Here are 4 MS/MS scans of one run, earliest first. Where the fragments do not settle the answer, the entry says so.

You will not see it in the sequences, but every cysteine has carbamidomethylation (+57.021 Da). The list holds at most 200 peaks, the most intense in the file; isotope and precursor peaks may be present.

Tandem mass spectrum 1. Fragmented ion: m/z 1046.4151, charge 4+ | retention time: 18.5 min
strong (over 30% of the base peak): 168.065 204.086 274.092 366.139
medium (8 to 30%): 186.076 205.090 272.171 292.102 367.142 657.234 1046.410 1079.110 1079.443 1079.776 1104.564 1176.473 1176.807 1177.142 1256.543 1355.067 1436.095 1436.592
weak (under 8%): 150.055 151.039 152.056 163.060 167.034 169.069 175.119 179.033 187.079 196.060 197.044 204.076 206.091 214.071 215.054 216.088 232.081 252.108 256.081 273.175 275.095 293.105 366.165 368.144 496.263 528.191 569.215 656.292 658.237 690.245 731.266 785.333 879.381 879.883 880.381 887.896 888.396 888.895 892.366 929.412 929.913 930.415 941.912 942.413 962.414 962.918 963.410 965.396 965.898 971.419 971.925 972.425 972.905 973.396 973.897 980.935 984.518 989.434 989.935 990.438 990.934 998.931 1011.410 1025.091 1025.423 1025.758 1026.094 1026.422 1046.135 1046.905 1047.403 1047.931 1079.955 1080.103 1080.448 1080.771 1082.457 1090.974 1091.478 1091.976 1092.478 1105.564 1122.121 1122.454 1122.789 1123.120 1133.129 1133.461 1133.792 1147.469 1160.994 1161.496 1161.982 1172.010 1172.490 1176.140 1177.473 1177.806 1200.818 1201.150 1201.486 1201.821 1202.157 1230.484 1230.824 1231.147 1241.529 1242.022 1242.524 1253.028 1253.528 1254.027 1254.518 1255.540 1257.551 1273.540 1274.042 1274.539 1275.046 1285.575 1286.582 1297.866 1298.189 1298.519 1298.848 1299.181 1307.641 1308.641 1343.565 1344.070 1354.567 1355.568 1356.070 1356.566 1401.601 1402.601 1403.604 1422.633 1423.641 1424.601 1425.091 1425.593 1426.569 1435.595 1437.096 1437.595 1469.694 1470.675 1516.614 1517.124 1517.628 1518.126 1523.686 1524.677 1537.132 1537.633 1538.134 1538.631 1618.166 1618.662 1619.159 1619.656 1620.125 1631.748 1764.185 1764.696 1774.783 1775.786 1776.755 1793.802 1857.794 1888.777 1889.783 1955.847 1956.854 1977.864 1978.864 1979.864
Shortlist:
1. N(HexNAc5Hex5NeuAc2)HTHGACLVECPSHR (0.90)
Annotated peaks:
175.12 y1
496.26 y4
656.29 y5
785.33 y6
1285.58 y11
1422.63 y12
1523.69 y13
252.11 b2
168.07 HexNAc-2H2O
186.08 HexNAc-H2O
204.09 HexNAc
274.09 NeuAc-H2O
292.10 NeuAc
366.14 HexHexNAc
528.19 Hex2HexNAc
657.23 HexHexNAcNeuAc
887.90 Y0^2+
989.43 Y1^2+
1090.97 Y2^2+
1172.01 Y3^2+
1253.03 Y4^2+
1774.78 Y0
1977.86 Y1
1046.41 precursor^4+
169.07 HexNAc-2H2O 13C
187.08 HexNAc-H2O 13C
205.09 HexNAc 13C
206.09 HexNAc 13C2
275.10 NeuAc-H2O 13C
293.11 NeuAc 13C
367.14 HexHexNAc 13C
368.14 HexHexNAc 13C2
658.24 HexHexNAcNeuAc 13C
888.40 Y0^2+ 13C
888.90 Y0^2+ 13C2
989.94 Y1^2+ 13C
990.44 Y1^2+ 13C2
990.93 Y1^2+ 13C3
1091.48 Y2^2+ 13C
1091.98 Y2^2+ 13C2
1092.48 Y2^2+ 13C3
1253.53 Y4^2+ 13C
1254.03 Y4^2+ 13C2
1286.58 y11 13C
1423.64 y12 13C
1524.68 y13 13C
1775.79 Y0 13C
1978.86 Y1 13C
1979.86 Y1 13C2

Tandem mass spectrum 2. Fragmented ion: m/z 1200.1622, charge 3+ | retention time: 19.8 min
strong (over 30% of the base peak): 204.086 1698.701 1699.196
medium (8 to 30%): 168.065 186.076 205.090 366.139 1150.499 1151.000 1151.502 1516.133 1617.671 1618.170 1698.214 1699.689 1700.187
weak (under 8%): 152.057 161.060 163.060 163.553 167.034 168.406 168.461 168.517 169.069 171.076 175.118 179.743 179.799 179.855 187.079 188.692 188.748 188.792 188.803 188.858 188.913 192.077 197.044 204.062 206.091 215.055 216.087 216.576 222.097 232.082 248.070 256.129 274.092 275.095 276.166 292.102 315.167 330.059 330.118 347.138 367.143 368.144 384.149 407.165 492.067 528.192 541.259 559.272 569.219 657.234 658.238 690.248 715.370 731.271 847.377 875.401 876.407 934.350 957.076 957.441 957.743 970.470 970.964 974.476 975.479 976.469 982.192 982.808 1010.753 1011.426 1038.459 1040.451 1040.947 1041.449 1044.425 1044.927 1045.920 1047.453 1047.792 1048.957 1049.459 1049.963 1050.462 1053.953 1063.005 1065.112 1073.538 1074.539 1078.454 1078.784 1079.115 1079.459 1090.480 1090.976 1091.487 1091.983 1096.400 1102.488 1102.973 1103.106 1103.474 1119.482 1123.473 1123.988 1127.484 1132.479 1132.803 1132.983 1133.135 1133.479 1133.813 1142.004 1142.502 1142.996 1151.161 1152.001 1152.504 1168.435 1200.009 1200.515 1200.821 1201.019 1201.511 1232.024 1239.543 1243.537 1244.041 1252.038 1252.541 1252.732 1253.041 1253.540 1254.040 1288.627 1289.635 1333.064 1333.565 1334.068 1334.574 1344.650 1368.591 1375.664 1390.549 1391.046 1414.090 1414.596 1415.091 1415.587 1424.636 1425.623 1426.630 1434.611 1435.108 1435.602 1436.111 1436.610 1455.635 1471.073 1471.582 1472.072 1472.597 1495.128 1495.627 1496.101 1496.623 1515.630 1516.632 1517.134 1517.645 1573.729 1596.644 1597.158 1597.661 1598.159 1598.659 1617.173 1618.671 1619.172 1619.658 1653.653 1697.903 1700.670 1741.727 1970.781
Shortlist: no reliable match

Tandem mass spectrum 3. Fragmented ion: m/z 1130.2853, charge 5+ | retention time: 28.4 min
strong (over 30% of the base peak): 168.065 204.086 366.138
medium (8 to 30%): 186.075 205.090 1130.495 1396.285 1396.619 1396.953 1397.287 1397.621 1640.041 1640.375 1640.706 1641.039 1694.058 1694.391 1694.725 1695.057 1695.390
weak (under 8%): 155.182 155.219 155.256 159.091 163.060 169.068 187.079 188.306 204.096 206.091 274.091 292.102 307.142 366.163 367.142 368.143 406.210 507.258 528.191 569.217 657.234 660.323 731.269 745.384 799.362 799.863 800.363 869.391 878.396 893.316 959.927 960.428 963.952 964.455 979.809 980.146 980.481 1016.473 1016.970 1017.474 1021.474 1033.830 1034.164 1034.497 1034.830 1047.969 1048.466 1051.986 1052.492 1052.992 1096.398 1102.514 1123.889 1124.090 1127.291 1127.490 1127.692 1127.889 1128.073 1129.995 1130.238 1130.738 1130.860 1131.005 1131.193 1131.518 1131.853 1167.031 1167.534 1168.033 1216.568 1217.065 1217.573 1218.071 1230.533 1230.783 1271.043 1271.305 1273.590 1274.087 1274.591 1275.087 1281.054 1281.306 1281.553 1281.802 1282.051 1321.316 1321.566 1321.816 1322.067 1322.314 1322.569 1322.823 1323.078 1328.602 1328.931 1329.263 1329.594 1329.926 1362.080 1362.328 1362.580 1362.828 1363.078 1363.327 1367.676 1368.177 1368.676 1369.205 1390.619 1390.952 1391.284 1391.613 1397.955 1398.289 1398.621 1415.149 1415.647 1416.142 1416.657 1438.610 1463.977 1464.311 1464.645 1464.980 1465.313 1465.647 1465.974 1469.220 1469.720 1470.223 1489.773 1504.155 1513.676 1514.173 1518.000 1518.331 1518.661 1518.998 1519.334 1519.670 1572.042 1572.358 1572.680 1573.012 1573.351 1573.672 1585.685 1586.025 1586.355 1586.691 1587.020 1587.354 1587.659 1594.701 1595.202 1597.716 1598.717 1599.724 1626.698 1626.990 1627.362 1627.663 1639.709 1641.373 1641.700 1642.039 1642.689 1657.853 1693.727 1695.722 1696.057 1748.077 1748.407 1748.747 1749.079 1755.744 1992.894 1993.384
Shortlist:
1. RCSQKPVTHCVEDGTYLATEVNPADTCCNITVCK plus an N-glycan near 1664 Da; its composition is open (0.90)
Annotated peaks:
307.14 y2
507.26 y4
660.32 b5
1597.72 b13
799.36 b13^2+
878.40 b15^2+
959.93 b16^2+
1016.47 b17^2+
1051.99 b18^2+
1167.03 b20^2+
1216.57 b21^2+
1273.59 b22^2+
869.39 b15-H2O^2+
168.07 HexNAc-2H2O
186.08 HexNAc-H2O
204.09 HexNAc
366.14 HexHexNAc
528.19 Hex2HexNAc
1396.29 Y1^3+
1463.98 Y2^3+
1518.00 Y3^3+
169.07 HexNAc-2H2O 13C
187.08 HexNAc-H2O 13C
205.09 HexNAc 13C
206.09 HexNAc 13C2
367.14 HexHexNAc 13C
368.14 HexHexNAc 13C2
799.86 b13^2+ 13C
800.36 b13^2+ 13C2
960.43 b16^2+ 13C
1016.97 b17^2+ 13C
1017.47 b17^2+ 13C2
1052.49 b18^2+ 13C
1052.99 b18^2+ 13C2
1167.53 b20^2+ 13C
1168.03 b20^2+ 13C2
1217.07 b21^2+ 13C
1217.57 b21^2+ 13C2
1218.07 b21^2+ 13C3
1274.09 b22^2+ 13C
1274.59 b22^2+ 13C2
1275.09 b22^2+ 13C3
1396.62 Y1^3+ 13C
1396.95 Y1^3+ 13C2
1397.29 Y1^3+ 13C3
1464.31 Y2^3+ 13C
1464.65 Y2^3+ 13C2
1464.98 Y2^3+ 13C3
1518.33 Y3^3+ 13C
1518.66 Y3^3+ 13C2
1519.00 Y3^3+ 13C3
1598.72 b13 13C
1599.72 b13 13C2

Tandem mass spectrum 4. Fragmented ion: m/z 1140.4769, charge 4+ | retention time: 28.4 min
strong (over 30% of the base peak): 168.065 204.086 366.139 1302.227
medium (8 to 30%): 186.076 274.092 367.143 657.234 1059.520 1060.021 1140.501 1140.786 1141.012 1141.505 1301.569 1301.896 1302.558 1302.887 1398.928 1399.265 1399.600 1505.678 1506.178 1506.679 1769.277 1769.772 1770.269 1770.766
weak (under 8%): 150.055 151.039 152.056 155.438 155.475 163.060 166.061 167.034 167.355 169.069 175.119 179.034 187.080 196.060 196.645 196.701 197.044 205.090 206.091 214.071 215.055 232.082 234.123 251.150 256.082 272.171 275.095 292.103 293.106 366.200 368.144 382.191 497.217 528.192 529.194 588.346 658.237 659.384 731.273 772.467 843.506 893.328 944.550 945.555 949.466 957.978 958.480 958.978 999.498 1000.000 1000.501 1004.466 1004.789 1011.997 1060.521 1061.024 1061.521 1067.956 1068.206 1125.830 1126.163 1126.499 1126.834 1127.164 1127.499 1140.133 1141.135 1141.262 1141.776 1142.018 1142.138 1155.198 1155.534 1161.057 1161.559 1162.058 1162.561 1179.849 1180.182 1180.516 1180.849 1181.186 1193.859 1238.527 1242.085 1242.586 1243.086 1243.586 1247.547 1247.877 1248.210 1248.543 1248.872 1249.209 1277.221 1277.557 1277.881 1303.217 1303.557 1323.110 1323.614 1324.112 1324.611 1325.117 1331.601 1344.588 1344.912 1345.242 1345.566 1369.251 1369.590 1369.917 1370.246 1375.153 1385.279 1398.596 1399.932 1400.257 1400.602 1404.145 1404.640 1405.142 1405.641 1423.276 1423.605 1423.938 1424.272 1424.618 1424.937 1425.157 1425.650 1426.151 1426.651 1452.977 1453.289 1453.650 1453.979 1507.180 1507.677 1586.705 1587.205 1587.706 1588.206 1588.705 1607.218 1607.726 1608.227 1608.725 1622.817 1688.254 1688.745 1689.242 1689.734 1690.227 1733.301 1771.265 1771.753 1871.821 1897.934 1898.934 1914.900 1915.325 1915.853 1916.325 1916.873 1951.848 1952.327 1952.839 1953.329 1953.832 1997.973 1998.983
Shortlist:
1. IHMDCSN(HexNAc6Hex7NeuAc1)LTALATSKPR (0.90)
Annotated peaks:
272.17 y2
659.38 y6
944.55 y9
251.15 b2
168.07 HexNAc-2H2O
186.08 HexNAc-H2O
204.09 HexNAc
274.09 NeuAc-H2O
292.10 NeuAc
366.14 HexHexNAc
528.19 Hex2HexNAc
657.23 HexHexNAcNeuAc
957.98 Y0^2+
1059.52 Y1^2+
1161.06 Y2^2+
1242.09 Y3^2+
1323.11 Y4^2+
1404.15 Y5^2+
169.07 HexNAc-2H2O 13C
187.08 HexNAc-H2O 13C
205.09 HexNAc 13C
206.09 HexNAc 13C2
275.10 NeuAc-H2O 13C
293.11 NeuAc 13C
367.14 HexHexNAc 13C
368.14 HexHexNAc 13C2
529.19 Hex2HexNAc 13C
658.24 HexHexNAcNeuAc 13C
945.56 y9 13C
958.48 Y0^2+ 13C
958.98 Y0^2+ 13C2
1060.02 Y1^2+ 13C
1060.52 Y1^2+ 13C2
1061.02 Y1^2+ 13C3
1161.56 Y2^2+ 13C
1162.06 Y2^2+ 13C2
1162.56 Y2^2+ 13C3
1242.59 Y3^2+ 13C
1243.09 Y3^2+ 13C2
1243.59 Y3^2+ 13C3
1323.61 Y4^2+ 13C
1324.11 Y4^2+ 13C2
1324.61 Y4^2+ 13C3
1404.64 Y5^2+ 13C
1405.14 Y5^2+ 13C2
1405.64 Y5^2+ 13C3

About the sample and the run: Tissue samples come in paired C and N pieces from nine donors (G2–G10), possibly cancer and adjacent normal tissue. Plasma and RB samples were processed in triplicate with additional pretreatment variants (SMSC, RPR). Proteins were proteolysed with trypsin. MS2 fragmentation method: HCD.